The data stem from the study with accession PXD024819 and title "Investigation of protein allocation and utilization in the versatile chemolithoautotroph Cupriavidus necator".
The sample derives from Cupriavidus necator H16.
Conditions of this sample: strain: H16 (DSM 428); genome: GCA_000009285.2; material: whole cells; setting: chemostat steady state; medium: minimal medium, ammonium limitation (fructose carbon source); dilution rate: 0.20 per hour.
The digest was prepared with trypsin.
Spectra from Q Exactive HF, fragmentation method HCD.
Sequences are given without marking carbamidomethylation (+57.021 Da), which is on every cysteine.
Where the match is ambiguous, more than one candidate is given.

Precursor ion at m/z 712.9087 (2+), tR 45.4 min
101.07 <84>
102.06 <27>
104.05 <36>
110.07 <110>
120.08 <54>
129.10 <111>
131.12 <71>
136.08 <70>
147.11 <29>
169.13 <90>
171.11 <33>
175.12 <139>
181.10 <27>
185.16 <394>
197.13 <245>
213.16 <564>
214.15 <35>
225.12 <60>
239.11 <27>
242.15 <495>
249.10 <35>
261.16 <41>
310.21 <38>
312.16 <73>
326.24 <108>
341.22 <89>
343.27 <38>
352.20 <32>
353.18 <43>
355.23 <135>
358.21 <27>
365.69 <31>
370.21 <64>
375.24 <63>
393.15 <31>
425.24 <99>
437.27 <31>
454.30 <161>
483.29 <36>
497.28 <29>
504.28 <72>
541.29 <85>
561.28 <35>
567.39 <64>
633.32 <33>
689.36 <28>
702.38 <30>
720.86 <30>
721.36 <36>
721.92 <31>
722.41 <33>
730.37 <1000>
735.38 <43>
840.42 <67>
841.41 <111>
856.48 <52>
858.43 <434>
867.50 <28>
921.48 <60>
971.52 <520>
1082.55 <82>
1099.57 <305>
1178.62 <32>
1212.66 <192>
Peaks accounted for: 175.12 is y1 | 375.24 is y3 | 504.28 is y4 | 633.32 is y5 | 730.37 is y6 | 365.69 is y6 2+ | 858.43 is y7 | 971.52 is y8 | 1099.57 is y9 | 1212.66 is y10 | 213.16 is b2 | 326.24 is b3 | 454.30 is b4 | 567.39 is b5 | 358.21 is y3-NH3 | 840.42 is y7-H2O | 841.41 is y7-NH3 | 1082.55 is y9-NH3 | 541.29 is y9-H2O 2+ | 437.27 is b4-NH3 | 185.16 is a2 | 214.15 is internal IQ-CO | 242.15 is internal IQ | 341.22 is internal VIQ | 355.23 is internal IQL | 370.21 is internal QLQ | 483.29 is internal IQLQ | 101.07 is immonium Q | 102.06 is immonium E
Likeliest peptide: LVIQLQPEESIR
Est. probability: 0.99
Mods: none; Calculated monoisotopic mass: 1423.8035 Da; Precursor mass error: -0.4 ppm; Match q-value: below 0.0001; Observed mass: 1423.803 Da